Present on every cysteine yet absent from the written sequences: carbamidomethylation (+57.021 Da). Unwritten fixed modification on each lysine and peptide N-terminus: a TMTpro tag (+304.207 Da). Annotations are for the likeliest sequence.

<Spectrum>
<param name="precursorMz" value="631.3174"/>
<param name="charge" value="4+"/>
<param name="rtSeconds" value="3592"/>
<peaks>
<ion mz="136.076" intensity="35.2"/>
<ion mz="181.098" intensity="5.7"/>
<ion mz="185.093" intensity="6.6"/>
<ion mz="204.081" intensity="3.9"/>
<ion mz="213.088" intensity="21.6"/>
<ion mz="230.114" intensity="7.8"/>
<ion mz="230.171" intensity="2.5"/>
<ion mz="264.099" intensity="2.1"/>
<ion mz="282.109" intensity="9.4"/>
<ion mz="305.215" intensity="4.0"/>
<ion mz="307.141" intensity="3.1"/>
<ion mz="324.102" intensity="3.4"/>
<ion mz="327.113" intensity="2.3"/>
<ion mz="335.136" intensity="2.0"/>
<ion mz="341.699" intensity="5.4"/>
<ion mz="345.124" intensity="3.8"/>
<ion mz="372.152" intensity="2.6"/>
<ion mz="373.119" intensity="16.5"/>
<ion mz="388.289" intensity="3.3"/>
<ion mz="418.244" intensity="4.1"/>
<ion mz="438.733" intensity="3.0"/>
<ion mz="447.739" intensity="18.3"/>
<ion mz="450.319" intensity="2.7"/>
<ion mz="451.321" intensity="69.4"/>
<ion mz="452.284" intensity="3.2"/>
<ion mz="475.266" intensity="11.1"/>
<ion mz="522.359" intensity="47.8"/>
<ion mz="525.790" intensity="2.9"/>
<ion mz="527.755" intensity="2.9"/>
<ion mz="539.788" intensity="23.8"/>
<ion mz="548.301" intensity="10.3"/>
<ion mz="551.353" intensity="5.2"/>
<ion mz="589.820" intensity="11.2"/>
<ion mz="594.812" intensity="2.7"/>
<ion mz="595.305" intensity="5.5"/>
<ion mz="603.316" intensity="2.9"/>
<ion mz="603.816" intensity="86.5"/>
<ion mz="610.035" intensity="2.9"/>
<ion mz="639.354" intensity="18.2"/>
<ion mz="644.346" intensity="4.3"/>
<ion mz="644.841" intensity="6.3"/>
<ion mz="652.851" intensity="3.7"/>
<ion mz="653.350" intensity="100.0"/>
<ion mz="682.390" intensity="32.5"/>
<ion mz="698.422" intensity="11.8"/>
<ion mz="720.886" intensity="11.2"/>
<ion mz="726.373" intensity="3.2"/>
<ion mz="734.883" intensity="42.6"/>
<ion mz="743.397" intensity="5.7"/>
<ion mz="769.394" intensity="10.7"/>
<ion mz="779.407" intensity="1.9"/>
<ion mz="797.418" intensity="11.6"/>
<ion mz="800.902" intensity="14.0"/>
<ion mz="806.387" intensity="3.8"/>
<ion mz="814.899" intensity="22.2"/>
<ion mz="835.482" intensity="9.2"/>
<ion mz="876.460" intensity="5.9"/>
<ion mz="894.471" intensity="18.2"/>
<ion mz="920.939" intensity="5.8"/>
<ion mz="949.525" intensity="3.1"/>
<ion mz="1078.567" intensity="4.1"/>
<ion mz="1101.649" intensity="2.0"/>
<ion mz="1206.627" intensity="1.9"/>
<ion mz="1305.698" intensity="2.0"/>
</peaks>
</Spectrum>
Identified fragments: 451.321 (y1 +K), 522.359 (y2 +A), 682.390 (y3 +C), 341.699 (y3^2), 797.418 (y4 +D), 894.471 (y5 +P), 447.739 (y5^2), 527.755 (y6^2 +C), 452.284 (b1 +F), 551.353 (b2 +V), 698.422 (b3 +F), 835.482 (b4 +H), 418.244 (b4^2), 949.525 (b5 +N), 475.266 (b5^2), 1078.567 (b6 +E), 539.788 (b6^2), 1206.627 (b7 +Q), 603.816 (b7^2), 1305.698 (b8 +V), 653.350 (b8^2), 734.883 (b9^2 +Y), 814.899 (b10^2 +C), 920.939 (b12^2 +PD), 779.407 (y4-H2O), 876.460 (y5-H2O), 438.733 (y5-H2O^2), 594.812 (b7-H2O^2), 595.305 (b7-NH3^2), 644.346 (b8-H2O^2), 644.841 (b8-NH3^2), 726.373 (b9-NH3^2), 806.387 (b10-NH3^2), 185.093 (int PD-CO), 213.088 (int PD), 324.102 (int YC), 372.152 (int NEQ), 373.119 (int CPD), 136.076 (Y immonium), 305.215 (tag ion)
Possible identities:
1. FVFHNEQVYCPDCAK (prob. 99%)
Modified residues: only the fixed ones | Monoisotopic mass: 2521.2379 Da | Error: +1.0 ppm | Share of listed intensity explained: 82% | Cleavages seen: 14 of 14 | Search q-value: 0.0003 | From protein: Four and a half LIM domains protein 1 (Fhl1, P97447) | Protein positions: 264-278 | Observed mass: 2521.240 Da

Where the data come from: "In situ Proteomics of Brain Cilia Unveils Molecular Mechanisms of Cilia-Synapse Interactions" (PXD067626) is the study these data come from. The sample comes from Mus musculus. Sample details: extract: streptavidin-enriched biotinylated proteins; fraction: fraction 7. The enzyme used for digestion was trypsin. Which fragmentation method? HCD.